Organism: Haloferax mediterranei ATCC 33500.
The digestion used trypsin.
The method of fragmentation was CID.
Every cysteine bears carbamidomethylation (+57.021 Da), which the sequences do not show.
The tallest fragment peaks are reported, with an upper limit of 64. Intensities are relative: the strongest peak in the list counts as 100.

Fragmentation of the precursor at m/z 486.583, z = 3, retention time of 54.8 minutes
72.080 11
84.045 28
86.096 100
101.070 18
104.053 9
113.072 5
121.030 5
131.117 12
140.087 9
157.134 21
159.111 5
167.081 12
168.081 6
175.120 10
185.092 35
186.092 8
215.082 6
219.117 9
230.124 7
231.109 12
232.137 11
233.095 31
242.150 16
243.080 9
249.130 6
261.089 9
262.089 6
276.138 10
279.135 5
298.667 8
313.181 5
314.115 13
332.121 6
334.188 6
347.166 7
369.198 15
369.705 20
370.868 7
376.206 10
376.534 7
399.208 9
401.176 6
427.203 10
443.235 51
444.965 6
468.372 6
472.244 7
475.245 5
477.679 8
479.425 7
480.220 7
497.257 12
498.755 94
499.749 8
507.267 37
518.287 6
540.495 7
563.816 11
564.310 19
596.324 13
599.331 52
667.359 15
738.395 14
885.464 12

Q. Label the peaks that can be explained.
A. {"y1": 175.120, "y2": 232.137, "y3": 369.198, "y4": 497.257, "y4++": 249.130, "y5": 596.324, "y5++": 298.667, "y6": 667.359, "y6++": 334.188, "y7": 738.395, "y7++": 369.705, "y8": 885.464, "y8++": 443.235, "y9++": 507.267, "y10++": 563.816, "y10+++": 376.206, "y11++": 599.331, "b2": 261.089, "y9-NH3++": 498.755, "b2-H2O": 243.080, "b3-H2O": 314.115, "b4-H2O": 427.203, "a2": 233.095, "int(LQ)": 242.150, "imm V": 72.080, "imm E-H2O": 84.045, "imm L/I": 86.096, "imm Q": 101.070, "imm M": 104.053}

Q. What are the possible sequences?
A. {"EMALQFAAVQHGR": 0.99}